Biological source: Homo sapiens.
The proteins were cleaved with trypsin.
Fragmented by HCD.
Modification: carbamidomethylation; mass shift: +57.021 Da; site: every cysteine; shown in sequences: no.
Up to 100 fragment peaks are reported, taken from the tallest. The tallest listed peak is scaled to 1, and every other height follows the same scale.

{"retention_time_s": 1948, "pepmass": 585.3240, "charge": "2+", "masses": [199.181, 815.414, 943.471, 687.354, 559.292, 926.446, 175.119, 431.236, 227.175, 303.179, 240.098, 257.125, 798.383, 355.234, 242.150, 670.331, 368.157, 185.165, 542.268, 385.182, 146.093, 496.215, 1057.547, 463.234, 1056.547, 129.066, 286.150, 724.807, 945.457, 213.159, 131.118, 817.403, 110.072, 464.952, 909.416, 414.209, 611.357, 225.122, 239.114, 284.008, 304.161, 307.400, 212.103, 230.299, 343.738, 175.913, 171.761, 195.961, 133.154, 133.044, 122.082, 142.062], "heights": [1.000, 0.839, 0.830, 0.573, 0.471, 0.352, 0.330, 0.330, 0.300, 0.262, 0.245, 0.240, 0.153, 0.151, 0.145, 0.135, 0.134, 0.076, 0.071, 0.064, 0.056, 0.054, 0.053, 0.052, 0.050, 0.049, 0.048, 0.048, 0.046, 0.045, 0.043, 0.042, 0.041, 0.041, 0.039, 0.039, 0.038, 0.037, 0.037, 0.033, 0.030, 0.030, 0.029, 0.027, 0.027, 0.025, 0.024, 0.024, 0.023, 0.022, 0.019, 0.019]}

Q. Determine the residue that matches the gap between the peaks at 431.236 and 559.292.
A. The difference is 128.056, which corresponds to glutamine (Q), residue mass 128.059.

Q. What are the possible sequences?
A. {"LLQQQQQQR": "confident"}

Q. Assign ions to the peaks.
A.
  175.119 y1
  199.181 a2
  227.175 b2
  242.150 internal LQ
  257.125 internal QQ
  286.150 y2-NH3
  303.179 y2
  355.234 b3
  385.182 internal QQQ
  414.209 y3-NH3
  431.236 y3
  542.268 y4-NH3
  559.292 y4
  611.357 b5
  670.331 y5-NH3
  687.354 y5
  798.383 y6-NH3
  815.414 y6
  926.446 y7-NH3
  943.471 y7
  1056.547 y8
  1057.547 y8 isotope

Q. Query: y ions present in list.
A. y1, y2, y3, y4, y5, y6, y7 and y8.

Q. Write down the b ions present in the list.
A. b2, b3 and b5.